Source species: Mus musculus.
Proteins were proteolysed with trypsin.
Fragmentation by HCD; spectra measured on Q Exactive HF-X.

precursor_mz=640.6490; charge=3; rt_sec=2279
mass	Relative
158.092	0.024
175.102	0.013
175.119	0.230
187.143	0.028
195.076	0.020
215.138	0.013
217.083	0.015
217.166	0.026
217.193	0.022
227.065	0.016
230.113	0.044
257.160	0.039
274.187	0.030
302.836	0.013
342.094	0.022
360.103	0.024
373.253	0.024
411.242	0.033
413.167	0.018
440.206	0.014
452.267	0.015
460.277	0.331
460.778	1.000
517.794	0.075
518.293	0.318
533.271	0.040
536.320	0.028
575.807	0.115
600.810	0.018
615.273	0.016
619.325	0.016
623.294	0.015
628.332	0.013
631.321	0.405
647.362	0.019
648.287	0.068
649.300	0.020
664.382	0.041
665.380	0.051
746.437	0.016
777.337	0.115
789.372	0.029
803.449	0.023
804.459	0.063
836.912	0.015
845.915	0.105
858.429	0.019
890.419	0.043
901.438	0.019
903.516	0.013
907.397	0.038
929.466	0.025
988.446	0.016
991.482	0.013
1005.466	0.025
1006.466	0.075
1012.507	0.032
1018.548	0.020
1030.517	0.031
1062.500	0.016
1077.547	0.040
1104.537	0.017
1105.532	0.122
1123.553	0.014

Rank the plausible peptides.
TQLERTEATLEDEQTR, probability 0.99

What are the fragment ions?
158.092 (y1-NH3), 175.119 (y1), 230.113 (b2), 533.271 (y4), 628.332 (b5), 648.287 (y5), 777.337 (y6), 789.372 (y13 2+), 836.912 (y14-H2O 2+), 845.915 (y14 2+), 858.429 (b7), 890.419 (y7), 901.438 (y15-NH3 2+), 929.466 (b8), 1012.507 (b9-H2O), 1030.517 (b9), 1062.500 (y9)
Likely co-fragmented peptide: EDDVRQYVVR, 2+, precursor 639.83. Ions: 274.187 (y2), 360.103 (b3), 373.253 (y3), 536.320 (y4), 615.273 (b5), 1005.466 (b8), 1104.537 (b9)